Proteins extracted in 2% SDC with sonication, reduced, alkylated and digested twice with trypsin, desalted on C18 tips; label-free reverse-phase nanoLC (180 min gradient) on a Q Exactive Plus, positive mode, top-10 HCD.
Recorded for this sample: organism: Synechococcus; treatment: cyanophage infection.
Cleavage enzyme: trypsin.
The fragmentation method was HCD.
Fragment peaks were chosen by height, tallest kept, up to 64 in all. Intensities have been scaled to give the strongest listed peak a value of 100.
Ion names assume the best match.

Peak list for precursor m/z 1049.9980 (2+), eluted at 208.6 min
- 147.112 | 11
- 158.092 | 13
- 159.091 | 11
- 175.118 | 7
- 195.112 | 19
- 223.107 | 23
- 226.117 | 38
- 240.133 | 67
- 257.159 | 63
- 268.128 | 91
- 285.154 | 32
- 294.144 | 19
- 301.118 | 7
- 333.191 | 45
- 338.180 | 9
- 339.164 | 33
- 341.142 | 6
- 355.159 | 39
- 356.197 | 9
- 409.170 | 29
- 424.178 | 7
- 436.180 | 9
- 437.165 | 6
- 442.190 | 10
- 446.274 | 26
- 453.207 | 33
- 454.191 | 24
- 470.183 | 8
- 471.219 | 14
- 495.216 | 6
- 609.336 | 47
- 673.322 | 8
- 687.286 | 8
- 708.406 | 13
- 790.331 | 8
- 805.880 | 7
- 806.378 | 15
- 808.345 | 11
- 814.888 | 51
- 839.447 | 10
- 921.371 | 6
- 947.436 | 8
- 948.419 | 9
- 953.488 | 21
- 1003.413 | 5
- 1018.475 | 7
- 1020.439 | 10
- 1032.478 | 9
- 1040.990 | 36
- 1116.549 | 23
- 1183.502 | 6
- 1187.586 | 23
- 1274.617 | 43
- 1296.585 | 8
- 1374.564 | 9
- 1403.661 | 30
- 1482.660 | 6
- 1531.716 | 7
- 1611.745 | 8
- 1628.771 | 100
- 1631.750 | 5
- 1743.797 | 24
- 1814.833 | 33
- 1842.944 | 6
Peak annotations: none
Peptide: unassigned
Precursor neutral mass: 2097.981 Da